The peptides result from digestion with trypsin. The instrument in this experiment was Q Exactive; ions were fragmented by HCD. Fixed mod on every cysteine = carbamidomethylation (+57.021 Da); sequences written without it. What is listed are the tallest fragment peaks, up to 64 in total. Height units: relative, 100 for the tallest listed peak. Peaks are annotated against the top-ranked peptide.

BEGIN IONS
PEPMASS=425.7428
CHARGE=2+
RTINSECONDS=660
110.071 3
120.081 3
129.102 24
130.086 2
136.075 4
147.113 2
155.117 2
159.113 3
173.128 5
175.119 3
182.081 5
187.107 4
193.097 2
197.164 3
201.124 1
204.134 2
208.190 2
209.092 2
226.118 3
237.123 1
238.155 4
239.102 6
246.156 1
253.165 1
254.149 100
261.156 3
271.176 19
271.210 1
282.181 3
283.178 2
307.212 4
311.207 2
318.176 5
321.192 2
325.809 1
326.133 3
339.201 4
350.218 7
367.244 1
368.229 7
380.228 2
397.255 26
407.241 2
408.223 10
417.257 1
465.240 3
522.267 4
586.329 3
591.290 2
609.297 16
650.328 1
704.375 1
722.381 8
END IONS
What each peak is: 120.081 [imm. F] | 129.102 [y(1)-H2O] | 130.086 [y(1)-NH3] | 147.113 [y(1)] | 187.107 [y(2)-NH3] | 204.134 [y(2)] | 261.156 [y(3)] | 311.207 [b(3)-H2O] | 318.176 [y(4)] | 368.229 [b(4)-H2O] | 465.240 [y(5)] | 522.267 [y(6)] | 591.290 [y(7)-H2O] | 609.297 [y(7)] | 704.375 [b(8)] | 722.381 [y(8)]
Ranked matches:
1. KLSGFGGGK | firm
Modified residues: none; Chemical formula: C38H63N11O11; Calculated monoisotopic mass: 849.4709 Da; Mass error: +0.2 ppm